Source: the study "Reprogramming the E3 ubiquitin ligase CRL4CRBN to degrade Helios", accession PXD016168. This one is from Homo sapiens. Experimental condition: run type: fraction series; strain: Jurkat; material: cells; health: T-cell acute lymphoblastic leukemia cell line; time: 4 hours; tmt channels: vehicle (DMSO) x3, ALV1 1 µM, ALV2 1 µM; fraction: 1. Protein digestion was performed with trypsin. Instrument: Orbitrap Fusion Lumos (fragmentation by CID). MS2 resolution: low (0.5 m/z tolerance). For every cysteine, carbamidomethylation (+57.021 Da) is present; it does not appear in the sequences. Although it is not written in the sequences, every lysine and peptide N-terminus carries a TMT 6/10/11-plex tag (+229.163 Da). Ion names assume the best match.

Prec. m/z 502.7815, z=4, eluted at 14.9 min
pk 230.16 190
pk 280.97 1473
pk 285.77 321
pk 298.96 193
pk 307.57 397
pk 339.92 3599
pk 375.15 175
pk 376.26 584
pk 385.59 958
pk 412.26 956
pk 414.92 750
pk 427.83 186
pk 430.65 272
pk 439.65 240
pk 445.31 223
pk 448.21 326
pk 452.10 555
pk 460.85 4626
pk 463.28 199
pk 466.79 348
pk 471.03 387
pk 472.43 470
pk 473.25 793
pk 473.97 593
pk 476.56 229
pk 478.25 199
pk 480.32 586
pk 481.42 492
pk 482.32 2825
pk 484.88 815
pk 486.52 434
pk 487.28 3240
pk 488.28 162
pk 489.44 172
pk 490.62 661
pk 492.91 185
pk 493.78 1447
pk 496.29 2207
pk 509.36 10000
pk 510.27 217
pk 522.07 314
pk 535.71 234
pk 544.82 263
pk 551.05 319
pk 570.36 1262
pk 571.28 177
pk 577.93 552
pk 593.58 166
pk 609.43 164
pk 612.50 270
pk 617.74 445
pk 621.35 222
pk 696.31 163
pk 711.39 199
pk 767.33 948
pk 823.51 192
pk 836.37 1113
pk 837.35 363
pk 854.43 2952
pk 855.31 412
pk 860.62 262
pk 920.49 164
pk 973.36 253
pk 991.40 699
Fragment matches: {"y3 2+": 285.77, "y7 3+": 339.92, "y1": 376.26, "y8 3+": 385.59, "y5 2+": 412.26, "y6 2+": 460.85, "y2": 473.25, "b7-H2O 2+": 487.28, "b7 2+ or y12 3+": 496.29, "y7 2+": 509.36, "b8 2+": 544.82, "y3": 570.36, "y3 iso1": 571.28, "y8 2+": 577.93, "y9 2+": 621.35, "b4": 696.31, "b5": 767.33, "b6-H2O": 836.37, "b6-H2O iso1": 837.35, "b6": 854.43, "b6 iso1": 855.31, "b7": 991.40}
Proposed peptide: YESSASHPPPRPPK, 0.99
Molecular formula: C85[13C]8H144N22[15N]2O25
Calculated monoisotopic mass: 2007.0944 Da
Precursor error: +1.3 ppm
Bond coverage: 9 of 13
Protein match: Protein THEMIS (THEMIS, Q8N1K5)
Position in protein: 546-559
Taxon: Homo sapiens
Residues the ladder does not order: Y1-S4, P10-R11